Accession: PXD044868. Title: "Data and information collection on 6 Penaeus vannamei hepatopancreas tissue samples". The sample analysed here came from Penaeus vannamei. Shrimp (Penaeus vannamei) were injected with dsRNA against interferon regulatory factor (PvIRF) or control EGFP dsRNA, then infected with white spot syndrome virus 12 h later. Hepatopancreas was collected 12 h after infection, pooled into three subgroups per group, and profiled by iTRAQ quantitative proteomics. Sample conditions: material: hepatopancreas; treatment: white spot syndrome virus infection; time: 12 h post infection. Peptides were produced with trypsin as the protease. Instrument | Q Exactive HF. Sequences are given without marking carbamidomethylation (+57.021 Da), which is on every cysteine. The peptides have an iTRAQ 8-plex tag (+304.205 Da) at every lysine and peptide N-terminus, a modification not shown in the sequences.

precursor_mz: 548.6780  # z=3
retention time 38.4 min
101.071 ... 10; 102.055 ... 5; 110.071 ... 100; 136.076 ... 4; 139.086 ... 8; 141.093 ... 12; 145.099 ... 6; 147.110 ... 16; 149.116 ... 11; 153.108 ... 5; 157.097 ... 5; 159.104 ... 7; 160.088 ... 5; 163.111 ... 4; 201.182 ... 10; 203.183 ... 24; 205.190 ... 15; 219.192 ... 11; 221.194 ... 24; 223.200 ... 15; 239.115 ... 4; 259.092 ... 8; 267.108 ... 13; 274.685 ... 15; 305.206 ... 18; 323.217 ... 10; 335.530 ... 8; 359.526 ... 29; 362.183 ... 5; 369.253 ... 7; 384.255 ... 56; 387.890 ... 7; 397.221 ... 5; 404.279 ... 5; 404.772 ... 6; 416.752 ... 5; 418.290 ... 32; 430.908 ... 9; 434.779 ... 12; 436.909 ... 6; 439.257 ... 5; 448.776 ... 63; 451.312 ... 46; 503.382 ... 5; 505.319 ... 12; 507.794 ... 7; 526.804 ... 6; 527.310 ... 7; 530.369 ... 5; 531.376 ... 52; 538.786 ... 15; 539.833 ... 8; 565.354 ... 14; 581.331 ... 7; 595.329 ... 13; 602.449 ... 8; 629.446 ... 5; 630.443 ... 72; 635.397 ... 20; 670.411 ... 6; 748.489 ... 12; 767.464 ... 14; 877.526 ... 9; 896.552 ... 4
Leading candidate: LLVHELSPK
ID confidence: 0.99
Modifications: only the fixed ones; Monoisotopic mass: 1643.0232 Da; Precursor mass error: -6.7 ppm; Backbone bonds with an ion: 8 of 8; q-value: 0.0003; Observed mass: 1643.012 Da
Explained peaks: 102.055 = Imm-E; 110.071 = Imm-H; 267.108 = int HE; 274.685 = y2^2; 384.255 = b4^2; 418.290 = b1; 439.257 = y5^2; 448.776 = b5^2; 451.312 = y1; 503.382 = a2; 505.319 = b6^2; 507.794 = y6^2; 531.376 = b2; 539.833 = b7-H2O^2; 602.449 = a3; 630.443 = b3; 635.397 = y3; 748.489 = y4; 877.526 = y5; 896.552 = b5